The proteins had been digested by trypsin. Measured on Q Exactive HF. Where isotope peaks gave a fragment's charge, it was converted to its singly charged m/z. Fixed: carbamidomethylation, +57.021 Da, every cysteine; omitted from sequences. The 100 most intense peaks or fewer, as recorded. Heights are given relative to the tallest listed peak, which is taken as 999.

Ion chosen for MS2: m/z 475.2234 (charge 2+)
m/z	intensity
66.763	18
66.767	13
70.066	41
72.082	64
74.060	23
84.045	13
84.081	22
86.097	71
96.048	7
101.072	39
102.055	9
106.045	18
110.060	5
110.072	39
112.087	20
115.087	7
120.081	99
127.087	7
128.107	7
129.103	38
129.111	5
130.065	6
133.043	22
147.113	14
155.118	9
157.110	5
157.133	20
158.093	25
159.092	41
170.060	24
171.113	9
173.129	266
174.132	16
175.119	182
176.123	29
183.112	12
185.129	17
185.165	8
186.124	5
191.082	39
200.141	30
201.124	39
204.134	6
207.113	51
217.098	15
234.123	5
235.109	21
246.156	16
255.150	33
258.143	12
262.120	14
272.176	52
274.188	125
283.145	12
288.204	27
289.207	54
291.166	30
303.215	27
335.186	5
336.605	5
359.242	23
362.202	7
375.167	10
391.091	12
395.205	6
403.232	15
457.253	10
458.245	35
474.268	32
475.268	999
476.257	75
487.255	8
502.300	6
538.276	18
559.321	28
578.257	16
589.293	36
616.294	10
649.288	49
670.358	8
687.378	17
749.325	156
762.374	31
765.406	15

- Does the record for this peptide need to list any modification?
  No, none.

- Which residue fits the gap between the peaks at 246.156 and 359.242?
  That is a gap of 113.086, so it matches leucine or isoleucine (L/I) (residue mass 113.084).

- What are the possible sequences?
  1. TVCDDLAR	very high

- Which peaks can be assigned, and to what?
  72.082 -> Imm-V, 74.060 -> a1, 86.097 -> Imm-L/I, 112.087 -> Imm-R-NH3, 133.043 -> Imm-C(cam), 157.110 -> y1-H2O, 158.093 -> y1-NH3, 173.129 -> a2, 174.132 -> a2 M+1, 175.119 -> y1, 176.123 -> y1 M+1, 183.112 -> b2-H2O, 201.124 -> b2, 246.156 -> y2, 359.242 -> y3, 375.167 -> y6++, 391.091 -> CDD internal, 589.293 -> y5, 749.325 -> y6

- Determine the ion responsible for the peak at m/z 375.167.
  Identity of m/z 375.167: y6++ - the last 6 residues (CDDLAR), charge 2+.

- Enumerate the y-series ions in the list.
  y1, y2, y3, y5 and y6.

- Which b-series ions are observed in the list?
  b2.